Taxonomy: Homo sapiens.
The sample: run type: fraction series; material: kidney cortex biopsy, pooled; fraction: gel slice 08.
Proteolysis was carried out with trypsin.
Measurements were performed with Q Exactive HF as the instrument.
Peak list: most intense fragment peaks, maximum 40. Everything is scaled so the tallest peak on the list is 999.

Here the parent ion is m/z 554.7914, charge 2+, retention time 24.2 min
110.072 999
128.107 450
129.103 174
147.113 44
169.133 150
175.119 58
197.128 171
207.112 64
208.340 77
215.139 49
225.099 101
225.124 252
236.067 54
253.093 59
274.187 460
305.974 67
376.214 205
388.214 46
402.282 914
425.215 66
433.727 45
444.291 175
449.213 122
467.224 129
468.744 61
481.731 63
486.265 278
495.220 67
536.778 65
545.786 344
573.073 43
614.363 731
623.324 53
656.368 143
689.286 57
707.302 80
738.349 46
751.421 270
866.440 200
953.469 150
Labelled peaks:
147.113	y(1)+ +K
402.282	y(3)+ +VR
614.363	y(5)+ +PD
751.421	y(6)+ +H
376.214	y(6)++
866.440	y(7)+ +D
433.727	y(7)++
953.469	y(8)+ +S
495.220	b(4)+
707.302	b(6)+ +PD
129.103	y(1)-H2O+
425.215	y(7)-NH3++
225.124	b(2)-H2O+
689.286	b(6)-H2O+
128.107	a(1)+
215.139	a(2)+
467.224	a(4)+
545.786	precursor-H2O++
225.099	int(DH-CO)
253.093	int(DH)
449.213	int(HPDV)
110.072	imm H
Best candidate: (+42.01)-LSDHPDVRK
Posterior probability: 85%
Modified residues: acetylation on the N-terminus; Chemical formula: C47H77N15O16; Error: +0.9 ppm; Intensity explained: 73%; Bond coverage: 6 of 8; Source protein: Cytosolic 10-formyltetrahydrofolate dehydrogenase (ALDH1L1, O75891); Position in protein: 637-645; Protein's organism: Homo sapiens; Precursor neutral mass: 1107.568 Da; Residues whose order the peaks leave open: P5-D6, V7-R8